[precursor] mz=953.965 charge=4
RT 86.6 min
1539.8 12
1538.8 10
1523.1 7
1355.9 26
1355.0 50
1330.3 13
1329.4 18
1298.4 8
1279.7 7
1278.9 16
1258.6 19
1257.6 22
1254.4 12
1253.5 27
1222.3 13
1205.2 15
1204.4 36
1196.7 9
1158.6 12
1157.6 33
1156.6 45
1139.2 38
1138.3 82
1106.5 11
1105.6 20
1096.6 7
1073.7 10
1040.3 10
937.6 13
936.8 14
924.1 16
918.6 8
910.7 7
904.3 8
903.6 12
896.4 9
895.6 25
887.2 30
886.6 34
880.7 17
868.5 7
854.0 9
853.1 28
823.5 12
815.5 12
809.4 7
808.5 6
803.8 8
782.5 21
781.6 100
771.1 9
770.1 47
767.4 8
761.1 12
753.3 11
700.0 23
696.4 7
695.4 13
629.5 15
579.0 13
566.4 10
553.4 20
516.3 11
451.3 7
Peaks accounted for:
y5: 516.3
y10^2: 579.0
y6: 629.5
b9^2: 700.0
y14^2: 770.1
b10^2: 781.6
y7: 815.5
b16^2: 1073.7
b17^2: 1138.3
y10: 1156.6
y10 iso1: 1157.6
b19^2: 1222.3
y11: 1257.6
y11 iso1: 1258.6
b20^2: 1278.9
b21^2: 1329.4
y14: 1538.8
y14 iso1: 1539.8
Likeliest peptide: [+304.2071]-RSDSYQEDIYPMTPGTEPALTPDEWLGGINR 90%
Formula: C161[13C]7H255N41[15N]2O56S
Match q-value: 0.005
Species: Homo sapiens
Observed mass: 3811.831 Da
Residues the ladder does not order: R1-I9, P11-T16, P18-A19, P22-E24, G27-R31

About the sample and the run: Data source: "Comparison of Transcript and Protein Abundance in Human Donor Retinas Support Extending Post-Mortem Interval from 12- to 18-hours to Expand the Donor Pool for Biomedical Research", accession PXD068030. The material is from Homo sapiens. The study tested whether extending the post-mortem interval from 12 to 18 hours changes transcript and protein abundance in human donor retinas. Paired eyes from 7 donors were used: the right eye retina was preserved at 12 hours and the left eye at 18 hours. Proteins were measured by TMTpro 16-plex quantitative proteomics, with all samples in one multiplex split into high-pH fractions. Experimental condition: material: retina (macular punch inferior to fovea); mixed in multiplex: post-mortem interval 12 h and 18 h, 7 donors; fraction: high pH fraction 22% acetonitrile. Proteins were proteolysed with trypsin. Data were collected with CID fragmentation on Orbitrap Eclipse. MS2 resolution: low (0.5 m/z tolerance).